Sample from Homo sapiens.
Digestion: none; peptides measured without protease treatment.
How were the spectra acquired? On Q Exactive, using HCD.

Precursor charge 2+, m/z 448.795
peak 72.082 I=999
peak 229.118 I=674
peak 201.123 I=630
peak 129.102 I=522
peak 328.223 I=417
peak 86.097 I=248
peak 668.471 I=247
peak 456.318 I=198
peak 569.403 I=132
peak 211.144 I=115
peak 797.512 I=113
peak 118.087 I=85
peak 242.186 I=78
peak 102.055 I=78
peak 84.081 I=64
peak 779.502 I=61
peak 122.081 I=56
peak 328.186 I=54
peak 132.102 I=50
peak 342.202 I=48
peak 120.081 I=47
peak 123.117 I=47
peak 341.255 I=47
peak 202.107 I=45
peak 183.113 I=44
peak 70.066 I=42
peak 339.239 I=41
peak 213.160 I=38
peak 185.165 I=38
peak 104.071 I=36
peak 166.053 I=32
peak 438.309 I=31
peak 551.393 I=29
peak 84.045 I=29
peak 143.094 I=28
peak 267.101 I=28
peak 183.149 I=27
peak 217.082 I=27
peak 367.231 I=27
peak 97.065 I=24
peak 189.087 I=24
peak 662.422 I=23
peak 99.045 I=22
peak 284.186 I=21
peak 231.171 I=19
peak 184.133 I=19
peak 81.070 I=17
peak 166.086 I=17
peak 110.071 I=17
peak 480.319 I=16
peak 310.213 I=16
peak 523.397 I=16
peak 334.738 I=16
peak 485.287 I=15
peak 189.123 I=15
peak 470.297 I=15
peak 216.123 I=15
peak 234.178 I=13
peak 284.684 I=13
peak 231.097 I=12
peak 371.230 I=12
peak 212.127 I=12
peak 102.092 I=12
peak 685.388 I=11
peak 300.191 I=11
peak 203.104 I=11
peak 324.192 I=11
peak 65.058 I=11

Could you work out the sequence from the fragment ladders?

In neutral form, the 2+ precursor at m/z 448.795 has a mass of 895.575 Da.

y ladder, starting at 19.018 for water plus a proton, read from the C-terminus:
y1 118.087: +99.069 = V
y2 231.171: +113.084 = L/I
y3 328.223: +97.052 = P
y4 456.318: +128.095 = K
y5 569.403: +113.085 = L/I
y6 668.471: +99.068 = V
y7 797.512: +129.041 = E
Gap from the last y ion to MH+: 99.07 = V

The b-ion series, read from the N-terminus, with a start of 1.007 (one proton):
b2 229.118: +228.111 = perhaps D + L/I, or E + V, or M + P (order unknown)
b3 328.186: +99.068 = V
b? 779.502: +451.316 = a gap, left open
Interval from the last b ion to the full peptide (MH+ less H2O): 99.07 = V

The sequence assigned to this spectrum is VEVIKPLV, and its computed mass is 895.574 Da. These steps cannot tell L from I.

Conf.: 99%
Explained peaks: immonium V (72.082), b2 (229.118), a2 (201.123), y3 (328.223), immonium L/I (86.097), y6 (668.471), y4 (456.318), y5 (569.403), internal-PL (211.144), y7 (797.512), y1 (118.087), internal-IK (242.186), immonium E (102.055), immonium K-NH3 (84.081), b7 (779.502), b3 (328.186), internal-EVI (342.202), internal-VIK (341.255), immonium P (70.066), internal-IKP (339.239), y2-H2O (213.160), y4-H2O (438.309), immonium E-H2O (84.045), internal-PL-CO (183.149), y2 (231.171), y3-H2O (310.213), y6^2 (334.738), internal-EVIK (470.297), a3 (300.191), internal-EVI-H2O (324.192)